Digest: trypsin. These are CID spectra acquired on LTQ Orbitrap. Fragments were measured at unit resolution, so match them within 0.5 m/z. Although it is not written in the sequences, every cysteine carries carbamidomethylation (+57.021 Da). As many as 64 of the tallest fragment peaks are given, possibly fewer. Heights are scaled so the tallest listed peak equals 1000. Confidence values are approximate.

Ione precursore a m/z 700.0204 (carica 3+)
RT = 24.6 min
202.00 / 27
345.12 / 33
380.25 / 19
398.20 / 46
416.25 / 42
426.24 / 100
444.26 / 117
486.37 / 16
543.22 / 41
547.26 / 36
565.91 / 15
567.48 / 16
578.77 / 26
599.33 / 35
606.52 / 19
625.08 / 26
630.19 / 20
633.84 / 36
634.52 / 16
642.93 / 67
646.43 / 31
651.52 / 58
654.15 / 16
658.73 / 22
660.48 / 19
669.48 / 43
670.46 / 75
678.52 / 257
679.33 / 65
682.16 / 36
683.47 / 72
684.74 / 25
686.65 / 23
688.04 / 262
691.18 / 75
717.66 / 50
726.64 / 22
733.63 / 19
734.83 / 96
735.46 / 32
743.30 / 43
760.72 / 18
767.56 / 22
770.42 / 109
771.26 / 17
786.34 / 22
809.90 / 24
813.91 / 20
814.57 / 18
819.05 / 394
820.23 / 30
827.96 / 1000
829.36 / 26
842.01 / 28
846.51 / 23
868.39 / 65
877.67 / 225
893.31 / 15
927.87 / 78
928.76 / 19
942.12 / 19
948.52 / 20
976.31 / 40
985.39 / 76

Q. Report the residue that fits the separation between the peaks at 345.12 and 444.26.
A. Peak-to-peak difference 99.14; matches valine (V), residue mass 99.07.

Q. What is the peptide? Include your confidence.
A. AGDTVS[Formyl]AIAQAHNTSVSAIEK
Certainty: high

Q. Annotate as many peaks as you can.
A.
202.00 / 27 unknown
345.12 / 33 b4+
380.25 / 19 unknown
398.20 / 46 unknown
416.25 / 42 unknown
426.24 / 100 b5-H2O+
444.26 / 117 b5+
486.37 / 16 unknown
543.22 / 41 y10++
547.26 / 36 y5+
565.91 / 15 unknown
567.48 / 16 unknown
578.77 / 26 y11++
599.33 / 35 unknown
606.52 / 19 unknown
625.08 / 26 unknown
630.19 / 20 unknown
633.84 / 36 unknown
634.52 / 16 unknown
642.93 / 67 y12++
646.43 / 31 y6+
651.52 / 58 unknown
654.15 / 16 unknown
658.73 / 22 unknown
660.48 / 19 unknown
669.48 / 43 unknown
670.46 / 75 unknown
678.52 / 257 y13++
679.33 / 65 unknown
682.16 / 36 unknown
683.47 / 72 b14++
684.74 / 25 unknown
686.65 / 23 unknown
688.04 / 262 unknown
691.18 / 75 unknown
717.66 / 50 unknown
726.64 / 22 unknown
733.63 / 19 unknown
734.83 / 96 y14++
735.46 / 32 unknown
743.30 / 43 b8+
760.72 / 18 unknown
767.56 / 22 unknown
770.42 / 109 y15++
771.26 / 17 unknown
786.34 / 22 unknown
809.90 / 24 unknown
813.91 / 20 unknown
814.57 / 18 unknown
819.05 / 394 y16-H2O++
820.23 / 30 unknown
827.96 / 1000 y16++
829.36 / 26 unknown
842.01 / 28 unknown
846.51 / 23 unknown
868.39 / 65 unknown
877.67 / 225 y17++
893.31 / 15 unknown
927.87 / 78 unknown
928.76 / 19 unknown
942.12 / 19 unknown
948.52 / 20 unknown
976.31 / 40 unknown
985.39 / 76 unknown

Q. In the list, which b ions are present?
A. b4, b5, b8 and b14.